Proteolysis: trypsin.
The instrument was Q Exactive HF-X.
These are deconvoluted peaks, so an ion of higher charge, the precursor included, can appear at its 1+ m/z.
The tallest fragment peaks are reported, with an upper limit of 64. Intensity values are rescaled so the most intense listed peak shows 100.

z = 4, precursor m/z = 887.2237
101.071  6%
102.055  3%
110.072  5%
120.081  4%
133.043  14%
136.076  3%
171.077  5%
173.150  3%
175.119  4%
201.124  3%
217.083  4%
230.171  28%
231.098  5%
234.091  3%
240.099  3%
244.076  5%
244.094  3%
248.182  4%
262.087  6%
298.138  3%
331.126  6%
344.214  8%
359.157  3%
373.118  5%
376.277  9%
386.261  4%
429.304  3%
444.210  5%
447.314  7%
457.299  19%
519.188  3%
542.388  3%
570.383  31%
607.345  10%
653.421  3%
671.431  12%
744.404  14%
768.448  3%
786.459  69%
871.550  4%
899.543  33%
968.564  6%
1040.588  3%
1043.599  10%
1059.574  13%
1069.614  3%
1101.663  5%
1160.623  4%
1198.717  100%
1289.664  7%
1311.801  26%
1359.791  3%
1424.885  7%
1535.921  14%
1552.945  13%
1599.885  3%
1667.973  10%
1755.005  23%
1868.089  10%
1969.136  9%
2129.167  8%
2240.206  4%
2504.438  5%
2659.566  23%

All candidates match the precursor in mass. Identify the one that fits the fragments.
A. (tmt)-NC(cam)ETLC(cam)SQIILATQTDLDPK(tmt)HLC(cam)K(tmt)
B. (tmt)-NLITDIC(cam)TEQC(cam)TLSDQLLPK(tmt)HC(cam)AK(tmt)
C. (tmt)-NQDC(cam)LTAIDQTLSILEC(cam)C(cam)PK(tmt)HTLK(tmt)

(tmt)-NLITDIC(cam)TEQC(cam)TLSDQLLPK(tmt)HC(cam)AK(tmt) (B).

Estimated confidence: 99%
Fragment matches:
* 1198.72 = y6+
* 786.46 = b5+
* 899.54 = b6+
* 570.38 = b3+
* 230.17 = cleaved tag
* 1311.80 = y7+
* 1755.01 = y11+
* 457.30 = b2+
* 744.40 = y4+
* 133.04 = Imm-C(cam)
* 1535.92 = y9-NH3+
* 1059.57 = b7+
* 1552.95 = y9+
* 671.43 = b4+
* 607.35 = y3+
* 1667.97 = y10+
* 1868.09 = y12+
* 1969.14 = y13+
* 376.28 = y1+
* 2129.17 = y14+
* 344.21 = b1+
* 1424.89 = y8+
* 447.31 = y2+
* 1289.66 = b9+
* 101.07 = Imm-Q
* 262.09 = int. C(cam)T
* 331.13 = int. SDQ
* 444.21 = int. LSDQ
* 110.07 = Imm-H
* 231.10 = int. TE
* 1101.66 = y5+
* 244.08 = int. C(cam)T-H2O
* 217.08 = int. TD
* 1160.62 = b8+
* 2240.21 = y15-NH3+
* 871.55 = a6+
* 429.30 = a2+
* 653.42 = b4-H2O+
* 542.39 = a3+
* 244.09 = int. DQ
* 201.12 = int. LS
* 102.06 = Imm-E
* 768.45 = b5-H2O+
* 359.16 = int. TEQ
* 519.19 = int. C(cam)TEQ
* 234.09 = int. C(cam)T-CO